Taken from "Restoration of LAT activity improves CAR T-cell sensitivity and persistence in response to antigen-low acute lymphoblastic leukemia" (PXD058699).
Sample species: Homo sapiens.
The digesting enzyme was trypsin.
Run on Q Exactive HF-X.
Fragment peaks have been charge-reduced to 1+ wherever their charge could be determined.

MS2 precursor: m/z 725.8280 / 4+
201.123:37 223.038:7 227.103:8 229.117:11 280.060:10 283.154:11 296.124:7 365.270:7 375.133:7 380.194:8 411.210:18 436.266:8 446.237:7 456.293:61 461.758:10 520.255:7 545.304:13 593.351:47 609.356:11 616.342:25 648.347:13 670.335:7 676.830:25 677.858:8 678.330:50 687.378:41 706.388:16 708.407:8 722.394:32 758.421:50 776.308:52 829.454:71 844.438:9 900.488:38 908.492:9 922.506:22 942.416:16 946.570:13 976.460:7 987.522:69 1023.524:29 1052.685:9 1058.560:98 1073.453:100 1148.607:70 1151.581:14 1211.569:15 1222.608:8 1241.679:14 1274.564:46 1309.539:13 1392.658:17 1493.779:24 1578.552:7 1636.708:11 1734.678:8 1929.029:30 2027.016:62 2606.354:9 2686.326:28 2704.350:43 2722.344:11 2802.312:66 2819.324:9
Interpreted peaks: y10 1148.607, y17 2027.016, y4 456.293, b7-H3PO4 776.308, y5 593.351, y6 722.394, y17-H3PO4 1929.029, y13 1493.779, y8 922.506, b4-H3PO4 411.210, b11-H3PO4 1309.539, y11(2+) 648.347, b3-H3PO4 283.154, y8(2+) 461.758, b14-H2O 1734.678, int(IEH) 380.194
Peptide candidates:
1. RGS(+79.97)QPST(+79.97)PRLS(+79.97)PTFPESIEHPLAR 0.60
2. RGS(+79.97)QPS(+79.97)TPRLS(+79.97)PTFPESIEHPLAR 0.15
Precursor neutral mass: 2899.283 Da